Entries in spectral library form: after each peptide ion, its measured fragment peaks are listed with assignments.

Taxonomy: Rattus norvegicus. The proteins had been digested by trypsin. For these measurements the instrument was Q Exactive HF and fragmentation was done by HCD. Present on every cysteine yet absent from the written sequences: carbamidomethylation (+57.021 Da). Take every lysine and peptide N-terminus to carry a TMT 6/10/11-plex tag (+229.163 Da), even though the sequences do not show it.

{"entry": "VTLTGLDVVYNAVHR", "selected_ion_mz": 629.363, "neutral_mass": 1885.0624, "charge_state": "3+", "MZ": [101.071, 102.055, 104.053, 110.072, 120.081, 133.043, 136.076, 143.118, 156.076, 171.113, 175.119, 199.107, 227.103, 229.119, 230.170, 255.147, 262.151, 273.211, 286.140, 298.139, 299.182, 301.207, 304.294, 312.178, 315.259, 326.172, 329.239, 334.701, 342.218, 343.254, 344.686, 345.197, 376.276, 377.179, 380.204, 411.250, 415.251, 430.292, 433.298, 456.342, 458.282, 482.286, 489.360, 490.264, 491.298, 515.303, 523.347, 528.333, 529.319, 543.376, 546.381, 569.426, 584.325, 586.346, 587.324, 596.327, 597.352, 601.351, 603.348, 642.401, 643.404, 644.419, 654.366, 660.370, 670.412, 671.418, 688.363, 690.377, 701.441, 742.437, 758.430, 759.397, 763.414, 786.442, 803.465, 811.385, 814.523, 858.460, 871.471, 872.475, 876.469, 882.447, 900.478, 902.534, 915.499, 929.552, 957.516, 958.532, 985.501, 989.581, 1028.608, 1057.581, 1072.551, 1084.573, 1099.612, 1100.610, 1102.627, 1126.622, 1127.676, 1128.633], "i": [5, 5, 8, 9, 18, 9, 22, 4, 4, 4, 23, 8, 29, 6, 42, 6, 59, 5, 5, 4, 6, 4, 5, 5, 6, 8, 5, 4, 4, 10, 4, 23, 29, 12, 8, 6, 9, 11, 7, 8, 17, 7, 6, 8, 6, 41, 5, 15, 48, 9, 8, 16, 14, 9, 14, 22, 17, 100, 6, 6, 8, 16, 6, 4, 8, 14, 19, 17, 32, 27, 7, 80, 6, 4, 14, 5, 8, 22, 5, 14, 7, 5, 4, 8, 8, 48, 7, 4, 15, 4, 15, 5, 8, 4, 14, 23, 14, 11, 4, 12], "ion": ["", "", "", "immonium H", "", "", "immonium Y", "", "", "", "y1+", "", "", "", "cleaved tag", "", "", "", "internal-GLD", "", "", "", "", "y2+", "", "", "b1+", "", "", "", "", "", "", "", "y6++", "y3+", "", "b2+", "", "", "", "y4+", "", "", "", "", "", "", "", "b3+", "", "", "y10-H2O++", "", "", "y5+", "", "", "", "", "", "b4+", "", "", "", "", "", "", "b5+", "", "", "y6+", "", "", "", "", "b6+", "y7+", "", "", "", "", "", "", "", "b7+", "y8+", "", "", "", "b8+", "", "y9+", "", "", "", "", "", "b9+", ""]}
Confidence: 0.99